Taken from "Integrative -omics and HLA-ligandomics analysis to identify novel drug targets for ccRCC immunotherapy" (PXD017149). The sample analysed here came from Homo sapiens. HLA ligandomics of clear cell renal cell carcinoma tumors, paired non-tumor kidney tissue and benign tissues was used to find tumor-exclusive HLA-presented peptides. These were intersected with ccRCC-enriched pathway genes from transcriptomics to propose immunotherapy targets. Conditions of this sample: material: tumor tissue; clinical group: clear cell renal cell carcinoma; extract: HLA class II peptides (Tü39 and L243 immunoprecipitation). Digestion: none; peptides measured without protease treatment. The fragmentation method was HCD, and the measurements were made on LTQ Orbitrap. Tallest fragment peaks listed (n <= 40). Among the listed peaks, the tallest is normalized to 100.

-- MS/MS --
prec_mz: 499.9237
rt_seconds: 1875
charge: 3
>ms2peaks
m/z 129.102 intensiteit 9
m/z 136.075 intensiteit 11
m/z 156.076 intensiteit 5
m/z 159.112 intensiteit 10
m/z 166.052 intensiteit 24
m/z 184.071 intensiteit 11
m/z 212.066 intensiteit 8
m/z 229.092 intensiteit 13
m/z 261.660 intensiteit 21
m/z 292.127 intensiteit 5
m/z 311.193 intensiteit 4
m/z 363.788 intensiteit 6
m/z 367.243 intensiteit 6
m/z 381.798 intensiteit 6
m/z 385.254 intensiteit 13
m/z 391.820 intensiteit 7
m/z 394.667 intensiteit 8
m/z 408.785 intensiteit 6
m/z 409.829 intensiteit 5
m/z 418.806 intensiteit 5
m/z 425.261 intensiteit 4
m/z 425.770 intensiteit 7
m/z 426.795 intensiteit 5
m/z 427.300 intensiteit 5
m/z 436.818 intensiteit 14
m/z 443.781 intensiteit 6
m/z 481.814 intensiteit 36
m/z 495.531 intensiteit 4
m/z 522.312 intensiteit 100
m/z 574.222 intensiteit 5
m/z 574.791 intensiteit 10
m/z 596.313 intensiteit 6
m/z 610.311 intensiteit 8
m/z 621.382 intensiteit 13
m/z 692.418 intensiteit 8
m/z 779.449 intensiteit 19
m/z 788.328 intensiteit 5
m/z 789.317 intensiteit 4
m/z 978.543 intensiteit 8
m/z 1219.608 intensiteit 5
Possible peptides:
#1 NNYQAQSAVPLRH: 99%
Modified residues: none; Formula: C64H100N22O20; Calculated monoisotopic mass: 1496.7484 Da; Mass error: +0.6 ppm; Matched intensity: 53%; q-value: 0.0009; Protein: Alkaline phosphatase, tissue-nonspecific isozyme (ALPL, P05186); Observed mass: 1496.749 Da; Residues the ladder does not order: Y3-Q4, A5-Q6, L11-R12
Explained peaks:
156.076  y1
425.261  y3
522.312  y4
261.660  y4^2
621.382  y5
311.193  y5^2
692.418  y6
779.449  y7
978.543  y9
229.092  b2
212.066  b2-NH3
574.222  b5-NH3
788.328  b7-H2O
789.317  b7-NH3
292.127  int(YQ)
367.243  int(PLR)
136.075  immonium Y